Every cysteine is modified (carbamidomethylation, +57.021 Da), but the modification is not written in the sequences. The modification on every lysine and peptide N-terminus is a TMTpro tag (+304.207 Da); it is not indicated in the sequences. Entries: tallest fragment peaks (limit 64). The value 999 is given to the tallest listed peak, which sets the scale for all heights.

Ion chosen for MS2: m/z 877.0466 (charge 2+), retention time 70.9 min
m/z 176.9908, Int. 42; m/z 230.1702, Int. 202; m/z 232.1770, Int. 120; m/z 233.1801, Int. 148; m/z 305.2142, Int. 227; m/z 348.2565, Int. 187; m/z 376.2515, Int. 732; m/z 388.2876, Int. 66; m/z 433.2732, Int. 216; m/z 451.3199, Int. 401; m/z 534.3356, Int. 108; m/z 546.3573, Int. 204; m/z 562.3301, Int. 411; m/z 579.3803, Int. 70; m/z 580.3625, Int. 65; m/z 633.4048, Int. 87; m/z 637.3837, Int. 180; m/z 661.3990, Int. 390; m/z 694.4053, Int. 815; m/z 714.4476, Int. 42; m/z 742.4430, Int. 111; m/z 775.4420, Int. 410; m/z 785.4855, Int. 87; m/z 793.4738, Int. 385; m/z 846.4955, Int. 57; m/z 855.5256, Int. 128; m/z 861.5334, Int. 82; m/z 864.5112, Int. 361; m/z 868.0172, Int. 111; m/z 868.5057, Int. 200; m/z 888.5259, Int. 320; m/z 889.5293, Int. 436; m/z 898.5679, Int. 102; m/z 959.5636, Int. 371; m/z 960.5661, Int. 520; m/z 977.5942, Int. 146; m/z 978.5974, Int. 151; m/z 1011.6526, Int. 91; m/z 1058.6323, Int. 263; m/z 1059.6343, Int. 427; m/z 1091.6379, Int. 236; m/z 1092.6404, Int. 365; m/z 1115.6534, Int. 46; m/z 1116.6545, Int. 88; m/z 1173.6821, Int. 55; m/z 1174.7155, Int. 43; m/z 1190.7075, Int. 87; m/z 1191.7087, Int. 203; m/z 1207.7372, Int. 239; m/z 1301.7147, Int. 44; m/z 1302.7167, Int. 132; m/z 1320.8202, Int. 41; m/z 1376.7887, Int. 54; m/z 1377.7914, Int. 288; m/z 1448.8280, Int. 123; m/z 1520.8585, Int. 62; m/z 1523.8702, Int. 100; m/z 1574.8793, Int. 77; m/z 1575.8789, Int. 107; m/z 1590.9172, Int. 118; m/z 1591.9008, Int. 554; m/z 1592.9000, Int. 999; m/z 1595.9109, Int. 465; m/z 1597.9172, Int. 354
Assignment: QLPAAILYQK [strong]
Modifications: only the fixed ones
Formula: C70[13C]14H139N15[15N]4O20
Calculated mass: 1752.0795 Da
Precursor error: -0.5 ppm
Intensity explained: 15%
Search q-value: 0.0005
Protein match: Protein piccolo (Pclo, Q9QYX7)
Organism: Mus musculus
Measured neutral mass: 1752.079 Da
Order taken from the database: P3-A4
Peak annotations: whole tag (305.2142); b1 (433.2732); y1 (451.3199); b2 (546.3573); y2 (579.3803); b4 (714.4476); y3 (742.4430); b5 (785.4855); y4 (855.5256); b6 (898.5679); b7 (1011.6526); b8 (1174.7155); y8-NH3 (1190.7075); y8 (1207.7372); y9 (1320.8202)

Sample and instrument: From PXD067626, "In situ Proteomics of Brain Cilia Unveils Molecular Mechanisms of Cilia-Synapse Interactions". Biological source: Mus musculus. Sample details: extract: streptavidin-enriched biotinylated proteins; fraction: fraction 10. Protease used: trypsin. These are HCD spectra.